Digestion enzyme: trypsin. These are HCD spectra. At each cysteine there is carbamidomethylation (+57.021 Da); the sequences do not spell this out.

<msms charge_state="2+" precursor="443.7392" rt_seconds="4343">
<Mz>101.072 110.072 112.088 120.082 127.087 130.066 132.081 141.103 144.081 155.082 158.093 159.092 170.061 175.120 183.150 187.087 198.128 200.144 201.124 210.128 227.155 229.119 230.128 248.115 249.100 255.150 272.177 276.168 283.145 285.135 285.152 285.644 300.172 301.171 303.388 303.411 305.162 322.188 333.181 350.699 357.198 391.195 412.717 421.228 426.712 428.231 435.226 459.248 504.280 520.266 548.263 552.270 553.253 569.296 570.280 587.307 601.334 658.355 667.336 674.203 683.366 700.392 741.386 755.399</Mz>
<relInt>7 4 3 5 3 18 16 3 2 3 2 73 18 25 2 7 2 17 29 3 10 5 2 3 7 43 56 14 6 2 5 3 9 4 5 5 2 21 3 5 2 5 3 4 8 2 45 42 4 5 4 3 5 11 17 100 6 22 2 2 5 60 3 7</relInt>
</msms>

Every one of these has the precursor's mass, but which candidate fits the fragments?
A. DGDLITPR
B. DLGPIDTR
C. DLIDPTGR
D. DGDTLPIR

Selected: B, DLGPIDTR. Series b and y, matched ions: 2 for A, 8 for B, 3 for C and 1 for D.

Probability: 0.99
Fragment annotation: Imm-R-NH3 112.088 | y1-NH3 158.093 | y1 175.120 | a2 201.124 | b2 229.119 | y2 276.168 | y5^2 301.171 | y3 391.195 | precursor-NH3^2 435.226 | y4 504.280 | y5 601.334 | y6 658.355